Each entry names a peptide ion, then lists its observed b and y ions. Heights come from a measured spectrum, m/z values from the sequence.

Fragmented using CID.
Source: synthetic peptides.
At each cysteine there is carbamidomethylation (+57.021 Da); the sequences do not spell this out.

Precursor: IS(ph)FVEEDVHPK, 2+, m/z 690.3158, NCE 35
ion at 244.166, 54 (y2) / ion at 281.090, 7 (b2) / ion at 298.164, 2 (y5++) / ion at 381.224, 26 (y3) / ion at 428.158, 12 (b3) / ion at 476.740, 8 (y8++) / ion at 480.293, 38 (y4) / ion at 527.227, 15 (b4)
ion at 550.275, 31 (y9++) / ion at 568.737, 1 (b9++) / ion at 595.320, 100 (y5) / ion at 617.263, 7 (b10++) / ion at 633.774, 22 (y10++) / ion at 656.269, 15 (b5) / ion at 724.362, 32 (y6) / ion at 785.312, 7 (b6)
ion at 853.405, 61 (y7) / ion at 900.339, 11 (b7) / ion at 952.473, 21 (y8) / ion at 999.407, 4 (b8) / ion at 1099.542, 5 (y9) / ion at 1136.466, 23 (b9) / ion at 1233.519, 2 (b10)

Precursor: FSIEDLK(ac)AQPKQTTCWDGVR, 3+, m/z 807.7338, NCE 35
ion at 235.108, 1 (b2) / ion at 331.209, 7 (y3) / ion at 348.192, 1 (b3) / ion at 446.236, 2 (y4) / ion at 447.200, 1 (y7++) / ion at 477.234, 4 (b4) / ion at 592.261, 4 (b5) / ion at 625.801, 3 (y10++)
ion at 632.315, 4 (y5) / ion at 650.351, 2 (b11++) / ion at 674.327, 73 (y11++) / ion at 705.345, 7 (b6) / ion at 714.380, 5 (b12++) / ion at 738.357, 20 (y12++) / ion at 764.904, 5 (b13++) / ion at 773.875, 56 (y13++)
ion at 792.346, 9 (y6) / ion at 858.928, 25 (y14++) / ion at 875.451, 8 (b7) / ion at 893.393, 7 (y7) / ion at 895.443, 2 (b15++) / ion at 915.470, 29 (y15++) / ion at 946.488, 7 (b8) / ion at 972.983, 75 (y16++)
ion at 988.483, 2 (b16++) / ion at 994.441, 7 (y8) / ion at 1037.505, 100 (y17++) / ion at 1045.996, 6 (b17++) / ion at 1074.547, 15 (b9) / ion at 1094.047, 59 (y18++) / ion at 1122.500, 6 (y9) / ion at 1137.563, 20 (y19++)
ion at 1299.694, 2 (b11)

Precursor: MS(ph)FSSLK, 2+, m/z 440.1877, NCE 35
ion at 147.113, 8 (y1) / ion at 260.197, 7 (y2) / ion at 299.046, 32 (b2) / ion at 347.229, 16 (y3) / ion at 434.261, 19 (y4) / ion at 533.147, 2 (b4) / ion at 581.329, 75 (y5) / ion at 748.328, 100 (y6)